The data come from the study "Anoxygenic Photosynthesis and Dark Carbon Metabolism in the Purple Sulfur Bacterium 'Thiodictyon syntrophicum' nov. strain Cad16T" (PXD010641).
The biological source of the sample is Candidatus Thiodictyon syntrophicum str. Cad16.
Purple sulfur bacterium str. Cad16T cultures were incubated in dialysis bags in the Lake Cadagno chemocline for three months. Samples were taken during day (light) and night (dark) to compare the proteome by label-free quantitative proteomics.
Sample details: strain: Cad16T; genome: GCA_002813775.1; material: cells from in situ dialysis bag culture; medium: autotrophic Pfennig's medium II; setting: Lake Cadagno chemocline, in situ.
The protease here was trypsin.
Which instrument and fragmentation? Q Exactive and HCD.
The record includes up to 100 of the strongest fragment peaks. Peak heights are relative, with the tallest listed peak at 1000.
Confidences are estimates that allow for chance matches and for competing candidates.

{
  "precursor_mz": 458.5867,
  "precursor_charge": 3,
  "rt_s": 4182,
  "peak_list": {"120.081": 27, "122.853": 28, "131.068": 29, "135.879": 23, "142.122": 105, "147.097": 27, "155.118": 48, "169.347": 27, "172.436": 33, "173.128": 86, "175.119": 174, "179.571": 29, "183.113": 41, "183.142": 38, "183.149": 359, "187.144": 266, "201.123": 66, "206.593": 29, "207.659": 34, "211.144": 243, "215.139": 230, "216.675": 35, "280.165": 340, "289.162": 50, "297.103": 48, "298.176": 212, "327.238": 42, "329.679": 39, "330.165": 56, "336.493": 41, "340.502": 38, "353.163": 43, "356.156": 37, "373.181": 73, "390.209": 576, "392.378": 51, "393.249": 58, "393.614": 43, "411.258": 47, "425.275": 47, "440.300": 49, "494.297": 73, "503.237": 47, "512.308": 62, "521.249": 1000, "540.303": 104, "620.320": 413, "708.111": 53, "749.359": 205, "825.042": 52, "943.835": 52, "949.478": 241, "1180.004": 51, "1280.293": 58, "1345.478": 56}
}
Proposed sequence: ITPLSLEVMTNR [high]
PTMs: none; Error: -0.1 ppm; Bond coverage: 9 of 11; Protein's organism: Candidatus Thiodictyon; Neutral mass: 1372.738 Da; Order not fixed by the main ion series: I1-T2, P3-L4
Peaks accounted for: {"y4": 521.25, "y3": 390.21, "y5": 620.32, "internal-PL-CO": 183.15, "internal-PLS-H2O": 280.17, "a2": 187.14, "internal-PL": 211.14, "y8": 949.48, "b2": 215.14, "internal-PLS": 298.18, "y6": 749.36, "y1": 175.12, "internal-PLSLE": 540.30, "internal-LS-CO": 173.13, "b5-H2O": 494.30, "y3-NH3": 373.18, "internal-LS": 201.12, "b5": 512.31, "internal-SLE": 330.17, "y2": 289.16, "y4-H2O": 503.24, "internal-PLSL": 411.26, "b4": 425.28, "internal-LS-H2O": 183.11}